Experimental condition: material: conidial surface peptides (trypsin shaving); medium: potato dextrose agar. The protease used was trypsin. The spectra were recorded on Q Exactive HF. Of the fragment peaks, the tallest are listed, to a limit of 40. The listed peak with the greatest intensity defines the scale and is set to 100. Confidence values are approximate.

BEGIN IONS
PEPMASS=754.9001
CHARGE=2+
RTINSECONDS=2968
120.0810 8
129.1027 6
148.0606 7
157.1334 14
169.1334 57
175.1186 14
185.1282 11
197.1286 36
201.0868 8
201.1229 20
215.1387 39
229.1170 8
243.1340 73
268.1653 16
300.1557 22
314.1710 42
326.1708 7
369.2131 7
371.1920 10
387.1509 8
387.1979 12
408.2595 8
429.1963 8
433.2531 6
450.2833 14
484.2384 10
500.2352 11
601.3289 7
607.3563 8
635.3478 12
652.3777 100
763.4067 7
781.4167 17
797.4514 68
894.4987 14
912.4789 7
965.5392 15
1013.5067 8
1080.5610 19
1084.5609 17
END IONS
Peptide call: DIPVATDPVTLPDR
Reliability: very high
Modifications: none | Monoisotopic mass: 1507.7882 Da | Error: -1.7 ppm | Share of listed intensity explained: 25% | Cleavages seen: 8 of 13 | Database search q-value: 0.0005 | Neutral mass: 1507.786 Da | Specificity: one end was not made by the enzyme | Order not fixed by the main ion series: D1-I2, A5-T6, P8-V9, T10-L11, P12-D13
Annotated peaks: y1 at 175.1186, a2 at 201.1229, b2 at 229.1170, int(PVA) at 268.1653, b3 at 326.1708, int(PVAT) at 369.2131, y3 at 387.1979, int(PVATD) at 484.2384, y5 at 601.3289, y7 at 797.4514, y8 at 912.4789, y10 at 1084.5609